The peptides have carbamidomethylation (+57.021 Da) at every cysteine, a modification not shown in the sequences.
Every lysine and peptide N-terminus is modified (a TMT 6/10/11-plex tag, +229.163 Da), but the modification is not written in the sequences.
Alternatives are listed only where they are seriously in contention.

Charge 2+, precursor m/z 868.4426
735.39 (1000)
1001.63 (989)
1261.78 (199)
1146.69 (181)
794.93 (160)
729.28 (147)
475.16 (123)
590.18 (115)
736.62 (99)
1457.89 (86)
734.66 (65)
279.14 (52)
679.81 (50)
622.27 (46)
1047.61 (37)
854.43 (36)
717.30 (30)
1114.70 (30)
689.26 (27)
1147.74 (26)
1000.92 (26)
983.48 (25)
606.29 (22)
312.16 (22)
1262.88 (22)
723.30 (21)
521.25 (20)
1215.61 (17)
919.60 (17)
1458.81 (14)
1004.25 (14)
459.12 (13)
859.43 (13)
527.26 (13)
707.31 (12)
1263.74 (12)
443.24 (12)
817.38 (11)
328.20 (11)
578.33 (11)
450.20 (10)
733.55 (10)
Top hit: GYATIPSQVDPVME
Probability: 99%
Elemental formula: C74[13C]4H123N16[15N]O25S
Theoretical neutral mass: 1734.8701 Da
Precursor error: +0.3 ppm
Intensity explained: 79%
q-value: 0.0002
Neutral mass: 1734.871 Da
Stretches of unproven order: G1-A3, P6-S7, P11-V12, M13-E14
Peak assignments: 279.14 [y2]; 475.16 [y4]; 521.25 [b3]; 590.18 [y5]; 622.27 [b4]; 689.26 [y6]; 717.30 [b5-H2O]; 735.39 [b5]; 919.60 [b7]; 983.48 [y9-H2O]; 1001.63 [y9]; 1047.61 [b8]; 1114.70 [y10]; 1146.69 [b9]; 1147.74 [b9 13C]; 1261.78 [b10]; 1262.88 [b10 13C]; 1457.89 [b12]; 1458.81 [b12 13C]

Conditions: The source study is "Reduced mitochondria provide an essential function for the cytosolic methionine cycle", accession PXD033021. Biological source: Paratrimastix pyriformis. Sample conditions: material: cells; tmt channels: differential centrifugation subcellular fractions (LOPIT). Proteins were proteolysed with trypsin. Instrument: Orbitrap Fusion, CID. Fragment masses are of low resolution, good to about 0.5 m/z.